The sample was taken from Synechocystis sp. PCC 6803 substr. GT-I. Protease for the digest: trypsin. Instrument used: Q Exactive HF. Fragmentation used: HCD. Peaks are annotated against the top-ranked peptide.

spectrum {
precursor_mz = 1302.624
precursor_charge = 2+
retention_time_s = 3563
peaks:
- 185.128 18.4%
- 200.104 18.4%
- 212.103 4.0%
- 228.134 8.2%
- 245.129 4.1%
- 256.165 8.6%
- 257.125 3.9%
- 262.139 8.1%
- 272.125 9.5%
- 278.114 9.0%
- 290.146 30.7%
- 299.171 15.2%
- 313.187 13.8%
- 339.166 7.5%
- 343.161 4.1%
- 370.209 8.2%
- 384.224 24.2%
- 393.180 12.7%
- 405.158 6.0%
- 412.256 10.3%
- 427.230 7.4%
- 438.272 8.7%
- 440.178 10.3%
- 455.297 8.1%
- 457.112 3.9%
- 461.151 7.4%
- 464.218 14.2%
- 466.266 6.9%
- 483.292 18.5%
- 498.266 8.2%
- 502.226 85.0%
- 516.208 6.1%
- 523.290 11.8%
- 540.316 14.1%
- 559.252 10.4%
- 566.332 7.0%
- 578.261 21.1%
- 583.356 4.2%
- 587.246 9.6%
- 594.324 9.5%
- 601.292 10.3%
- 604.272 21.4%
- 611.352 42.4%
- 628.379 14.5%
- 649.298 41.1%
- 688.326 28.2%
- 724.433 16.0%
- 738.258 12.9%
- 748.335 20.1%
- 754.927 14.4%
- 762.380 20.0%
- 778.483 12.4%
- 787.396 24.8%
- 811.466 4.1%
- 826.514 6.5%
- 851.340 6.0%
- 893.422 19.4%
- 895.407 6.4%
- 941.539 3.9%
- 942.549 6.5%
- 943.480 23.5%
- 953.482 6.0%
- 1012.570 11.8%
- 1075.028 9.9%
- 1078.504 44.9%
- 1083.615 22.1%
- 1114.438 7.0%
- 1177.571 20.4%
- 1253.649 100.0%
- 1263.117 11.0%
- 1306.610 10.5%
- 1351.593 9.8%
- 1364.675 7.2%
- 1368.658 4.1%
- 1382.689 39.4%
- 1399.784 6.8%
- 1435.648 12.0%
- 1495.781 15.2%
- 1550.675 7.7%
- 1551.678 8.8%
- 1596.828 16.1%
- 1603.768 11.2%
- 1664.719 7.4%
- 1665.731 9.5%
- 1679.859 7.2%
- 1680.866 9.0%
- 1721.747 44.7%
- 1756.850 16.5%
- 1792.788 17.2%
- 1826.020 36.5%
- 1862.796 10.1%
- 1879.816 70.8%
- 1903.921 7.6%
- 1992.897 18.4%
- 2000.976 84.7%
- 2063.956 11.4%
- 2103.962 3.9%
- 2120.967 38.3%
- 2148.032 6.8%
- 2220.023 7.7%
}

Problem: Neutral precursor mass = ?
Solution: 2603.233 Da, calculated as (m/z − 1.00728) × 2.

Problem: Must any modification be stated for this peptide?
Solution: Yes - carbamidomethylation on C9.

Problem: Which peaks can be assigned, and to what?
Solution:
y(2) +DR 290.146
y(4) +PD 502.226
y(5) +V 601.292
y(6) +S 688.326
y(7) +V 787.396
y(9) +GV 943.480
y(12) +PNV 1253.649
y(13) +E 1382.689
y(14) +I 1495.781
y(15) +T 1596.828
y(16) +C[Carbamidomethyl] 1756.850
y(17) +F 1903.921
y(18) +P 2000.976
y(19) +F 2148.032
b(3) +AEA 272.125
b(4) +A 343.161
b(6) +NF 604.272
b(12) 1351.593
y(13)-H2O 1364.675
b(5)-NH3 440.178
b(6)-NH3 587.246
internal-AAN 257.125
internal-NVGV 370.209
internal-PFC[Carbamidomethyl] 405.158
internal-PNVGVV 566.332
internal-PFC[Carbamidomethyl]TIE 748.335

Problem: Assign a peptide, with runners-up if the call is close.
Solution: AEAANFPFC[Carbamidomethyl]TIEPNVGVVSVPDDR, 99%
Likely interfering peptide: AIAQVGAISAGNDEEVGQMIANAMDK/2 at m/z 1302.13, with b(2) 185.128, b(3) 256.165, y(2) 262.139, b(4) 384.224, y(3) 393.180, y(4) 464.218, b(5) 483.292, b(6) 540.316, y(5) 578.261, b(7) 611.352, y(6) 649.298, b(8) 724.433, y(7) 762.380, b(9) 811.466, y(8) 893.422, y(10) 1078.504, y(11) 1177.571, y(12) 1306.610, y(13) 1435.648, y(14) 1550.675, y(15) 1664.719, y(16) 1721.747, y(17) 1792.788, y(18) 1879.816, y(19) 1992.897, y(21) 2120.967, y(22) 2220.023